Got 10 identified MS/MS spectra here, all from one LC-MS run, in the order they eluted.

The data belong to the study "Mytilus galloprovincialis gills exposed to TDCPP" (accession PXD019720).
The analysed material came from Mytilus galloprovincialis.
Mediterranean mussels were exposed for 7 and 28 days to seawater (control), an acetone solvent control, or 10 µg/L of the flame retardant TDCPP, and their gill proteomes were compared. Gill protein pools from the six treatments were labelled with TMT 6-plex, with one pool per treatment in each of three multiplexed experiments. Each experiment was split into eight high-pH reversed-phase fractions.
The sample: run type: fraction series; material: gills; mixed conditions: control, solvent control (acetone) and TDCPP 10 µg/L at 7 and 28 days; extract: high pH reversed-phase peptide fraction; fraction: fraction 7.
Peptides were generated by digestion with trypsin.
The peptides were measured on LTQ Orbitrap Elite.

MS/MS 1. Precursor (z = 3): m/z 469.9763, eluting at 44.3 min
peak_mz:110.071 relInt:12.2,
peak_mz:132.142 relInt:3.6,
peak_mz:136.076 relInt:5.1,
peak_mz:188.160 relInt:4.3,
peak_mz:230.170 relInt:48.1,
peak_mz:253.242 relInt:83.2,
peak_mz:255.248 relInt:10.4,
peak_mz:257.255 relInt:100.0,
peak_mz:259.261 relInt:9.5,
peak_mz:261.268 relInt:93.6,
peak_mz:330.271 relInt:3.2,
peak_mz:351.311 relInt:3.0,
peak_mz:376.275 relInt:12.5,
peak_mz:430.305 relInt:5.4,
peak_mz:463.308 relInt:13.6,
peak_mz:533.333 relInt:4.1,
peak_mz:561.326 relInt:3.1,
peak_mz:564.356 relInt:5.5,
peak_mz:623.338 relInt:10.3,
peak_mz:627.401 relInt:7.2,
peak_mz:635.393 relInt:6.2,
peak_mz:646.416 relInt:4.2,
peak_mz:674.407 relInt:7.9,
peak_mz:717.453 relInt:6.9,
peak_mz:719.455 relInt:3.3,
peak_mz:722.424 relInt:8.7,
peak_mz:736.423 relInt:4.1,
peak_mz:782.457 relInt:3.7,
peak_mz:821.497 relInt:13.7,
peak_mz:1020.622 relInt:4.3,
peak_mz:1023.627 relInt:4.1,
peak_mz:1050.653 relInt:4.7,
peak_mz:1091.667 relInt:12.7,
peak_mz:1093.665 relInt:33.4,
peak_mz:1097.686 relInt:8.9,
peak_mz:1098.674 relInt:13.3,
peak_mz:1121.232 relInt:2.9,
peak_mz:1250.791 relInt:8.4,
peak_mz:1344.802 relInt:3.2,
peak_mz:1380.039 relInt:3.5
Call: [+229.1629]-K[+229.1629]VSATSK[+229.1629] [strong, 90%]
Mods: a TMT 6/10/11-plex tag on the N-terminus, a TMT 6/10/11-plex tag on K1 and a TMT 6/10/11-plex tag on K7; Source protein: Bardet-Biedl syndrome 9 protein (MGAL_10B020835, A0A8B6H0Y5); Taxon: Mytilus galloprovincialis; Order not shown by the fragments: none
Ion assignments: y1 +K[+229.1629] 376.275, y2 +S 463.308, y3 +T 564.356, y4 +A 635.393, y5 +S 722.424, y6 +V 821.497, cleaved tag 230.170

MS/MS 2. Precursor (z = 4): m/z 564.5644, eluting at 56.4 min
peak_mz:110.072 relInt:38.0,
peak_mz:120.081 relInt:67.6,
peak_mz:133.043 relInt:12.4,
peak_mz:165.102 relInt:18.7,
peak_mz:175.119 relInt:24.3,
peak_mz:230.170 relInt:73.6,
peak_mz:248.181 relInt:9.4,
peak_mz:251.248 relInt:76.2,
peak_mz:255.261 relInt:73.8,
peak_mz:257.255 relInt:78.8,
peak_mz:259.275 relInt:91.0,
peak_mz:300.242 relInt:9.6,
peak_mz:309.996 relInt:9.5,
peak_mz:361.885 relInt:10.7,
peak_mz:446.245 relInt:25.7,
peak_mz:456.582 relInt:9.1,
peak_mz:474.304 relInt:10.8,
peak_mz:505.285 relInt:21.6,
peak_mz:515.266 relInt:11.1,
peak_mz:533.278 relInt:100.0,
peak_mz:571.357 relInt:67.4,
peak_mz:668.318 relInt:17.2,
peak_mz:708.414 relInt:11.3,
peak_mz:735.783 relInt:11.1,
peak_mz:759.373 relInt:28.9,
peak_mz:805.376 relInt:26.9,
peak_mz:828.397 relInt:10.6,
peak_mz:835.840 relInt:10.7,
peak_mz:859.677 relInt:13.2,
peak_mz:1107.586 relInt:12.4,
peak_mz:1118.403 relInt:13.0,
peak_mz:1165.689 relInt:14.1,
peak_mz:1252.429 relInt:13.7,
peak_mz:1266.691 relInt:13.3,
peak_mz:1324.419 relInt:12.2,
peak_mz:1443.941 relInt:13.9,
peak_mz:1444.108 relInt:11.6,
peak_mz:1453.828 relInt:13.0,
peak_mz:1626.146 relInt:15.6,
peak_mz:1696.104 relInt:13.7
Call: [+229.1629]-ESSPESSSGIK[+229.1629]HPVTVR [strong, 90%]
Mods: a TMT 6/10/11-plex tag on the N-terminus and a TMT 6/10/11-plex tag on K11; Order not shown by the fragments: E1-S2, P4-E5, S6-K11, V14-V16
Ion assignments: y1 +R 175.119, y4 +VTV 474.304, y5 +P 571.357, y6 +H 708.414, b2 +[+229.1629]-ES 446.245, b3 +S 533.278, b5 +PE 759.373, b3-H2O 515.266, b6-H2O 828.397, a3 505.285, immonium H 110.072, cleaved tag 230.170

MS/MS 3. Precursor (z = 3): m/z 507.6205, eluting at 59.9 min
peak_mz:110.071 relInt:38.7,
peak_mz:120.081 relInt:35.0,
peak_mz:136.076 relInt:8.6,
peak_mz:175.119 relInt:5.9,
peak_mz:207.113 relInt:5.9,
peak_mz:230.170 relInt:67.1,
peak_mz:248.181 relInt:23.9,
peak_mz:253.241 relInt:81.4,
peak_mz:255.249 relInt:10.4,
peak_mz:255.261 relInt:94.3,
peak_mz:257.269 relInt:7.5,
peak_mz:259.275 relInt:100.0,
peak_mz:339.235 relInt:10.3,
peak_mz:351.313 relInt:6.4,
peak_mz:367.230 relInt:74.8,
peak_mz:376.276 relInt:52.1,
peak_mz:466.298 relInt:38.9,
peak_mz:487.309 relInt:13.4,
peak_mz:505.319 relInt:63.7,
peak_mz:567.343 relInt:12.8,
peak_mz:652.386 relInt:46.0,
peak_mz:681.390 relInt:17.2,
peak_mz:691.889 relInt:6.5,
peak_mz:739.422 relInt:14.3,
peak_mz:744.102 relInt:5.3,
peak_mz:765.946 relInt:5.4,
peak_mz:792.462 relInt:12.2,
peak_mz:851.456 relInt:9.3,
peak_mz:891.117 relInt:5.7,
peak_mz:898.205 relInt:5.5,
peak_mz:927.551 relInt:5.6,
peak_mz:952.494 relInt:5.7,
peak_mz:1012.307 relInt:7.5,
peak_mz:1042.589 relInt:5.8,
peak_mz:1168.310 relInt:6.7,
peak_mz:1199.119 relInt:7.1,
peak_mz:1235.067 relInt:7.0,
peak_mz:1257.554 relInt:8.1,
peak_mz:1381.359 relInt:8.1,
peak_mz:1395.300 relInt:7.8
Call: [+229.1629]-HVTNTSFEK[+229.1629] [very strong, 99%]
Mods: a TMT 6/10/11-plex tag on the N-terminus and a TMT 6/10/11-plex tag on K9; Source protein: Dynein heavy chain, axonemal (MGAL_10B040134, A0A8B6GK18); Taxon: Mytilus galloprovincialis; Order not shown by the fragments: none
Ion assignments: y1 +K[+229.1629] 376.276, y2 +E 505.319, y3 +F 652.386, y4 +S 739.422, b1 +[+229.1629]-H 367.230, b2 +V 466.298, b3 +T 567.343, b4 +N 681.390, y2-H2O 487.309, b6-H2O 851.456, a1 339.235, immonium H 110.071, immonium F 120.081, cleaved tag 230.170

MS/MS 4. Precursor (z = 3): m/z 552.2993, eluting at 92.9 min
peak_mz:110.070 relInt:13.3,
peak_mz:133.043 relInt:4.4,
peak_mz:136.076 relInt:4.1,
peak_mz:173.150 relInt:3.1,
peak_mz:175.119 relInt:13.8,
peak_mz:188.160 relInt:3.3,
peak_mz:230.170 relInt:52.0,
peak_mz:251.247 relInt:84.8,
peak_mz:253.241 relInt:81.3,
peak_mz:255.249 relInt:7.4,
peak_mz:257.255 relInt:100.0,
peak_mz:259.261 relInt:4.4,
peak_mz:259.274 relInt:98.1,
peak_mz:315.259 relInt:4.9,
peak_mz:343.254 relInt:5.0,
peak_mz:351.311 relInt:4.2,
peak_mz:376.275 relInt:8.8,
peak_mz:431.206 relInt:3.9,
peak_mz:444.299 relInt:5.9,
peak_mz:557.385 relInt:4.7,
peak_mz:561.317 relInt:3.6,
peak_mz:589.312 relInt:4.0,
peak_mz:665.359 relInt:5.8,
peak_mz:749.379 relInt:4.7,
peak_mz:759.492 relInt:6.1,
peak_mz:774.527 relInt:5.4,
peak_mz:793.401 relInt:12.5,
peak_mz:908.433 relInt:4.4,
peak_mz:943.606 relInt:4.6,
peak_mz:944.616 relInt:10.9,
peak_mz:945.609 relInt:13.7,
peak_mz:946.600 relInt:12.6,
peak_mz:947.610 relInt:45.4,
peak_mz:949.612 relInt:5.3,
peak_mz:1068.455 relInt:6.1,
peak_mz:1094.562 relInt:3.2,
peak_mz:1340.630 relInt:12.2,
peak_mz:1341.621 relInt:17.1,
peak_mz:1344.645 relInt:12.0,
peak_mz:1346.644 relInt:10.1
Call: [+229.1629]-K[+229.1629]C[+57.0215]DMTIC[+57.0215]LR [strong, 90%]
Mods: a TMT 6/10/11-plex tag on the N-terminus, a TMT 6/10/11-plex tag on K1, carbamidomethylation on C2 and carbamidomethylation on C7; Source protein: Tripartite motif-containing protein 2/3 (MGAL_10B088142, A0A8B6EQ81); Taxon: Mytilus galloprovincialis; Order not shown by the fragments: M4-T5, I6-L8
Ion assignments: y1 +R 175.119, y4 +IC[+57.0215]L 561.317, y6 +MT 793.401, y7 +D 908.433, y8 +C[+57.0215] 1068.455, b5 1094.562, y3-NH3 431.206, immonium C(cam) 133.043, cleaved tag 230.170

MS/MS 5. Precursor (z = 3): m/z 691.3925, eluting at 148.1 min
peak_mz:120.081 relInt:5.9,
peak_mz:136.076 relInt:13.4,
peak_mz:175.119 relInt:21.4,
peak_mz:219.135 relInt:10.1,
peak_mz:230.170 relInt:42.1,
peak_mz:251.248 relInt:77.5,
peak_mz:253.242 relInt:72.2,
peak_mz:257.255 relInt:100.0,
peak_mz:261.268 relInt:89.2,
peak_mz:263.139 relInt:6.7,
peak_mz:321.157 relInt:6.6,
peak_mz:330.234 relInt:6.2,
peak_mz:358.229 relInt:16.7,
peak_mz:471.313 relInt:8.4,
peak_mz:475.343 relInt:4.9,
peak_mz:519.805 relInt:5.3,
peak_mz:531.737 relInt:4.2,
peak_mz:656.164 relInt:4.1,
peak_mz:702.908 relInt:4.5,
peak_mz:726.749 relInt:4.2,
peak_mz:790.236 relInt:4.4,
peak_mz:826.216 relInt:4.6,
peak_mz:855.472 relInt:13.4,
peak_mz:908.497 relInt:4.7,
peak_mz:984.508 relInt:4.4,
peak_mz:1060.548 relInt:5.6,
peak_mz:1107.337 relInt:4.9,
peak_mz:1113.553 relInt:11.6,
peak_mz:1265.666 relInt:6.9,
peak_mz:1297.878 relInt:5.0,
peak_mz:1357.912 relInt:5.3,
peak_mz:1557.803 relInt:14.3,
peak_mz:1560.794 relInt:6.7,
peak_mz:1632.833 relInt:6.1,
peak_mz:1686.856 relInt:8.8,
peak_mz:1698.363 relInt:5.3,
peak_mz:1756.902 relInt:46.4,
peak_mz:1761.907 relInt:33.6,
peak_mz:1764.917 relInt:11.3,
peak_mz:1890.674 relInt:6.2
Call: [+229.1629]-QLMK[+229.1629]EEGFLSLYR [very strong, 99%]
Mods: a TMT 6/10/11-plex tag on the N-terminus and a TMT 6/10/11-plex tag on K4; Source protein: Solute carrier family 25 (Mitochondrial carnitine/acylcarnitine transporter), member 20/29 (MGAL_10B029202, A0A8B6DIR2); Taxon: Mytilus galloprovincialis; Order not shown by the fragments: M3-K4, G7-Y12
Ion assignments: y1 +R 175.119, y7 855.472, y8 +E 984.508, y9 +E 1113.553, b1 +[+229.1629]-Q 358.229, b2 +L 471.313, y2-NH3 321.157, a1 330.234, immonium F 120.081, immonium Y 136.076, cleaved tag 230.170

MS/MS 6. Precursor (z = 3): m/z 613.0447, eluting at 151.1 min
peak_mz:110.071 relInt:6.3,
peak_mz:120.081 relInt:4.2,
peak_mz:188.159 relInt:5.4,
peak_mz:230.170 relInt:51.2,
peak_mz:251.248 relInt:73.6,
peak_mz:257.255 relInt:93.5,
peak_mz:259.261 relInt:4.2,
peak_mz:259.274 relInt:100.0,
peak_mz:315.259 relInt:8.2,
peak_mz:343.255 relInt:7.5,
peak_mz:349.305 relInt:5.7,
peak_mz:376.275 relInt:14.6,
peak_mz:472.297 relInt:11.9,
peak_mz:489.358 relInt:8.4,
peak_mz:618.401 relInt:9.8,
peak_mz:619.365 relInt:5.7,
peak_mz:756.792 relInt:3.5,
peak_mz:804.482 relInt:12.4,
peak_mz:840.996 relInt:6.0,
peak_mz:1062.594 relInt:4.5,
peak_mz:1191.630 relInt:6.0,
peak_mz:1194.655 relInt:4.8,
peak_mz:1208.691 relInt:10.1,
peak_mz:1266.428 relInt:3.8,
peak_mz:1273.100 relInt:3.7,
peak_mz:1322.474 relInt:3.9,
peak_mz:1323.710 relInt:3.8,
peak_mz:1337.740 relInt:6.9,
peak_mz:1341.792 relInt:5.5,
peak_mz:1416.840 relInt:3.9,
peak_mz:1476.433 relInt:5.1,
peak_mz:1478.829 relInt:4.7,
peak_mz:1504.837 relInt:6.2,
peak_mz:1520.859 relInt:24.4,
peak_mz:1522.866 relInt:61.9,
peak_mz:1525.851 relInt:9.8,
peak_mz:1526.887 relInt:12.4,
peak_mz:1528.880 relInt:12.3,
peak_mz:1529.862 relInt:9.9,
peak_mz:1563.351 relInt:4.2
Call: [+229.1629]-LEFGK[+229.1629]WEIK[+229.1629] [strong, 90%]
Mods: a TMT 6/10/11-plex tag on the N-terminus, a TMT 6/10/11-plex tag on K5 and a TMT 6/10/11-plex tag on K9; Source protein: 1,4-alpha-glucan branching enzyme (MGAL_10B043786, A0A8B6GUQ8); Taxon: Mytilus galloprovincialis; Order not shown by the fragments: G4-K5
Ion assignments: y1 +K[+229.1629] 376.275, y2 +I 489.358, y3 +E 618.401, y4 +W 804.482, b1 +[+229.1629]-L 343.255, b2 +E 472.297, b3 +F 619.365, a1 315.259, immonium F 120.081, cleaved tag 230.170

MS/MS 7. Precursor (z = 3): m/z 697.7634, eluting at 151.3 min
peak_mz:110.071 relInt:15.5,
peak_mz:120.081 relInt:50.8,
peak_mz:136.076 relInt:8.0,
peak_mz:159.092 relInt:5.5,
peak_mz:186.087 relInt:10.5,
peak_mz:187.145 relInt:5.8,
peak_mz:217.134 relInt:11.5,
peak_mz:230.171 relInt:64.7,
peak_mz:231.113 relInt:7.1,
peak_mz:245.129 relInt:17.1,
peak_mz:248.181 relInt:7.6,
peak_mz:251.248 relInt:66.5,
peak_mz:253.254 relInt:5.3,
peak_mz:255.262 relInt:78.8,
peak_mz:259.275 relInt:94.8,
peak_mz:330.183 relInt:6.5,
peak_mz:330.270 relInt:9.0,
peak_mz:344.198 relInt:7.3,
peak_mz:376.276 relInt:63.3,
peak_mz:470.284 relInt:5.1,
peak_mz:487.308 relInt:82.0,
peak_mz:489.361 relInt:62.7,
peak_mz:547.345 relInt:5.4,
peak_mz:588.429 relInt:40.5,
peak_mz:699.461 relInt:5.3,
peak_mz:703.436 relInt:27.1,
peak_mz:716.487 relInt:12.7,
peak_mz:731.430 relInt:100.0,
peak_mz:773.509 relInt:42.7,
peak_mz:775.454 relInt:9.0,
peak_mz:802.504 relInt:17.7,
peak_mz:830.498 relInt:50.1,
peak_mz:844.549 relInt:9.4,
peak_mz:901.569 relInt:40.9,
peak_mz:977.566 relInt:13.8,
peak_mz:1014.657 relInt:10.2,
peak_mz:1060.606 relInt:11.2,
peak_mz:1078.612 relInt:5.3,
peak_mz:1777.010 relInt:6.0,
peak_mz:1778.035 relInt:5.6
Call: [+229.1629]-GLFLDADK[+229.1629]GNILK[+229.1629] [very strong, 99%]
Mods: a TMT 6/10/11-plex tag on the N-terminus, a TMT 6/10/11-plex tag on K8 and a TMT 6/10/11-plex tag on K13; Order not shown by the fragments: G1-F3, L4-D5, A6-K8, N10-I11
Ion assignments: y1 +K[+229.1629] 376.276, y2 +L 489.361, y4 +NI 716.487, y5 +G 773.509, b3 +[+229.1629]-GLF 547.345, b5 +LD 775.454, y4-NH3 699.461, immonium F 120.081, cleaved tag 230.171

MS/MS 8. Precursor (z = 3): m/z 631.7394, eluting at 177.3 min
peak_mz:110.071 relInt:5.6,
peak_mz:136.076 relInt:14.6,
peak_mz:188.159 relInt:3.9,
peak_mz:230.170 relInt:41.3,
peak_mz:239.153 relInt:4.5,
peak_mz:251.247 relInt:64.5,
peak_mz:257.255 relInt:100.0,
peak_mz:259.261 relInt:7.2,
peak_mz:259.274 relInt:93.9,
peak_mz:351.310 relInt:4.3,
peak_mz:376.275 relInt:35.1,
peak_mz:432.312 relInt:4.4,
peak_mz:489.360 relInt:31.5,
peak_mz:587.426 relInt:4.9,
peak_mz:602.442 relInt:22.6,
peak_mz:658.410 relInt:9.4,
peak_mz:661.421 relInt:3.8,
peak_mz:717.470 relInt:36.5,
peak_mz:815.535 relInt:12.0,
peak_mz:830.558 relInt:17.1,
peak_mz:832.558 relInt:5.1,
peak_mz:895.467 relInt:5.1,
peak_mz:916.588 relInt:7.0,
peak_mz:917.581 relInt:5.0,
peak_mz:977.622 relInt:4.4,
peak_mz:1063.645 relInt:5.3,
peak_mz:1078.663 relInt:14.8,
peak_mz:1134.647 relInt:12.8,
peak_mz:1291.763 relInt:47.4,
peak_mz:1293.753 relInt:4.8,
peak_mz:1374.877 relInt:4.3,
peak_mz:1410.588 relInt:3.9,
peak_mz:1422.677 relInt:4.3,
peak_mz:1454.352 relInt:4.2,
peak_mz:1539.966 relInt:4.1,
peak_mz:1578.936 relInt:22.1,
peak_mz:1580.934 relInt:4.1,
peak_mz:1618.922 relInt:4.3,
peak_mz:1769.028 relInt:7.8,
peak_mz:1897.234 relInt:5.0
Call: [+229.1629]-K[+229.1629]IDTFLDILK[+229.1629] [very strong, 99%]
Mods: a TMT 6/10/11-plex tag on the N-terminus, a TMT 6/10/11-plex tag on K1 and a TMT 6/10/11-plex tag on K10; Source protein: Rhophilin-2 (MGAL_10B059490, A0A8B6GYR3); Taxon: Mytilus galloprovincialis; Order not shown by the fragments: I2-D3
Ion assignments: y1 +K[+229.1629] 376.275, y2 +L 489.360, y3 +I 602.442, y4 +D 717.470, y5 +L 830.558, y6 +F 977.622, y7 +T 1078.663, b1 +[+229.1629]-K[+229.1629] 587.426, b3 +ID 815.535, b4 +T 916.588, b5 +F 1063.645, b7 +LD 1291.763, cleaved tag 230.170

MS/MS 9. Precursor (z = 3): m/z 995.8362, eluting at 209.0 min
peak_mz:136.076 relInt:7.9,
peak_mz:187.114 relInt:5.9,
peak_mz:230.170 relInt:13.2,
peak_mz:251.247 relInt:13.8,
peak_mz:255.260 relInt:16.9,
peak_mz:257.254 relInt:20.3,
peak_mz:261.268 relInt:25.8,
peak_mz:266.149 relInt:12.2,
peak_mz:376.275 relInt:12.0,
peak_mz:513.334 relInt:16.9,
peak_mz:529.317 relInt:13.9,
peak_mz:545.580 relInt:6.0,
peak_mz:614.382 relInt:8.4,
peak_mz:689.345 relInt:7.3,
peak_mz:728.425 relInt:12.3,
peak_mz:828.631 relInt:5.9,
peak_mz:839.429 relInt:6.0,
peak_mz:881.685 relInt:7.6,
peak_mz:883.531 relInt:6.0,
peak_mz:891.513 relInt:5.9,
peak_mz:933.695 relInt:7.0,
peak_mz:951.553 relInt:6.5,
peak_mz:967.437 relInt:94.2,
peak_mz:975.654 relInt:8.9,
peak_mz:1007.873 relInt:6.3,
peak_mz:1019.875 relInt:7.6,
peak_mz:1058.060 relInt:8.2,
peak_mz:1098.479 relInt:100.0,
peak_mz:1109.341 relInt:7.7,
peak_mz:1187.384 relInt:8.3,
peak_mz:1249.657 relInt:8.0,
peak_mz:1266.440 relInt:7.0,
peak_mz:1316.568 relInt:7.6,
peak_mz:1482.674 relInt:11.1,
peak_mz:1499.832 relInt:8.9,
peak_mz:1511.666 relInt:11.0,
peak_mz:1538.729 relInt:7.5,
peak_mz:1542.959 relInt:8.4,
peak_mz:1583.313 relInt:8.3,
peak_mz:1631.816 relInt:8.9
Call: [+229.1629]-IADC[+57.0215]YDMPVSEILFC[+57.0215]TLNTHK[+229.1629] [strong, 90%]
Mods: a TMT 6/10/11-plex tag on the N-terminus, carbamidomethylation on C4, carbamidomethylation on C15 and a TMT 6/10/11-plex tag on K21; Source protein: PDZ domain-containing protein GIPC (MGAL_10B080957, A0A8B6EDJ9); Taxon: Mytilus galloprovincialis; Order not shown by the fragments: I1-D3, Y5-D6, P8-L13, F14-L17
Ion assignments: y1 +K[+229.1629] 376.275, y2 +H 513.334, y3 +T 614.382, y4 +N 728.425, y8 1249.657, b3 +[+229.1629]-IAD 529.317, b4 +C[+57.0215] 689.345, b6 +YD 967.437, b7 +M 1098.479, immonium Y 136.076, cleaved tag 230.170

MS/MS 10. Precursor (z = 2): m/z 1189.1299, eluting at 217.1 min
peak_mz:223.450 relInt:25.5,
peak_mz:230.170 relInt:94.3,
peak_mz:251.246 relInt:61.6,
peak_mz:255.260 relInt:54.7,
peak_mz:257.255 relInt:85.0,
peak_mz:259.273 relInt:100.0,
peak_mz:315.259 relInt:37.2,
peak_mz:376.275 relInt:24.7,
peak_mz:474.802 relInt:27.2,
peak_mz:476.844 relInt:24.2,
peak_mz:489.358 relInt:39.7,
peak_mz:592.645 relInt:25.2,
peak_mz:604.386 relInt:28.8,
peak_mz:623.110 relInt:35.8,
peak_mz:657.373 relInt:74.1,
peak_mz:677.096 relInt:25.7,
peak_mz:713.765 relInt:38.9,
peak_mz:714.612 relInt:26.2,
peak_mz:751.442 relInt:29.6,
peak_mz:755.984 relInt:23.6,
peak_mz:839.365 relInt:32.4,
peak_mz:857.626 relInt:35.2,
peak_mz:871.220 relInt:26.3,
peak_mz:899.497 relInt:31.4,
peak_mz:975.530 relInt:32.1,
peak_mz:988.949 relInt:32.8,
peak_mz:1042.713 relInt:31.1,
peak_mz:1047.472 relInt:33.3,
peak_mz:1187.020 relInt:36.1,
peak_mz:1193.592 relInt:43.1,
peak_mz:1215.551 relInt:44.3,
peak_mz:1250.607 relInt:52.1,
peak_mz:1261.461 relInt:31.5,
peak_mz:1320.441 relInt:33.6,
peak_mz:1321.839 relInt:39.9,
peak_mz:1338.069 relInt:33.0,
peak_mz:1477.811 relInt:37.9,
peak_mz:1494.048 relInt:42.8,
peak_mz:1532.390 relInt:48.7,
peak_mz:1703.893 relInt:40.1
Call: [+229.1629]-IAQDLEMYGVNYFDIK[+229.1629] [very strong, 99%]
Mods: a TMT 6/10/11-plex tag on the N-terminus and a TMT 6/10/11-plex tag on K16; Source protein: Radixin (MGAL_10B004859, A0A8B6D723); Taxon: Mytilus galloprovincialis; Order not shown by the fragments: I1-D4, L5-E6, M7-Y8, V10-Y12
Ion assignments: y1 +K[+229.1629] 376.275, y2 +I 489.358, y3 +D 604.386, y4 +F 751.442, b4 657.373, b6 +LE 899.497, b8 +MY 1193.592, b9 +G 1250.607, a1 315.259, cleaved tag 230.170